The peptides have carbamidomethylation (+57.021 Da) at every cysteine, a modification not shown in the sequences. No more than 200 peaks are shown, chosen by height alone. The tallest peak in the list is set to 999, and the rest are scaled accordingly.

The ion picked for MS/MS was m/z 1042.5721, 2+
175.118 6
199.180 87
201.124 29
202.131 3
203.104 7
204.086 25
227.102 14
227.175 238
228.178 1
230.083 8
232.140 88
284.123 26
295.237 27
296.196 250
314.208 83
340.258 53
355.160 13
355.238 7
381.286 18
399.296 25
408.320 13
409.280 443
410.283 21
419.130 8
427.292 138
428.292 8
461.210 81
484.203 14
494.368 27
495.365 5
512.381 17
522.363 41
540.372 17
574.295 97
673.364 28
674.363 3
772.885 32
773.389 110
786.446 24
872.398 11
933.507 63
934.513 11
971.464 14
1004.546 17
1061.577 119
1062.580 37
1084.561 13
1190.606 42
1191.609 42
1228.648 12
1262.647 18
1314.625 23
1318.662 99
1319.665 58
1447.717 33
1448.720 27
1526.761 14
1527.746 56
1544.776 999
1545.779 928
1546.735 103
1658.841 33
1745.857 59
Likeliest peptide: ILLSIPEGAEGAFLVIGGDGR
Estimated confidence: 99%
Formula: C94H154N24O29; Monoisotopic mass: 2083.1314 Da; Precursor mass error: -0.8 ppm; Explained intensity: 89%; Bonds covered: 16 of 20; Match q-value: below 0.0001; Protein: Phosphoglucomutase (SMACR_04221, A0A8S8ZTC5); Organism: Sordaria macrospora; Measured neutral mass: 2083.130 Da; Peptide ends: one end was not made by the enzyme
Fragment ions:
m/z 1544.78: y16
m/z 1545.78: y16+i
m/z 409.28: b4-H2O
m/z 296.20: int LLS-H2O
m/z 227.18: b2
m/z 427.29: b4
m/z 1061.58: y11
m/z 1318.66: y14
m/z 574.30: y6
m/z 232.14: y2
m/z 199.18: a2
m/z 314.21: int LLS
m/z 461.21: y5
m/z 933.51: y9
m/z 1319.67: y14+i
m/z 1527.75: y16-NH3
m/z 340.26: b3
m/z 1191.61: y12+i
m/z 1190.61: y12
m/z 522.36: b5-H2O
m/z 1062.58: y11+i
m/z 1447.72: y15
m/z 772.89: y16²⁺
m/z 201.12: int LS
m/z 673.36: y7
m/z 1448.72: y15+i
m/z 284.12: int PEG
m/z 399.30: a4
m/z 786.45: y8
m/z 410.28: b4-H2O+i
m/z 1004.55: y10
m/z 540.37: b5
m/z 512.38: a5
m/z 484.20: int PEGAE
m/z 1526.76: y16-H2O
m/z 227.10: int PE
m/z 355.16: int PEGA
m/z 934.51: y9+i
m/z 428.29: b4+i
m/z 175.12: y1
m/z 674.36: y7+i
m/z 228.18: b2+i

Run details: The sample derives from Sordaria macrospora. The peptides result from digestion with trypsin.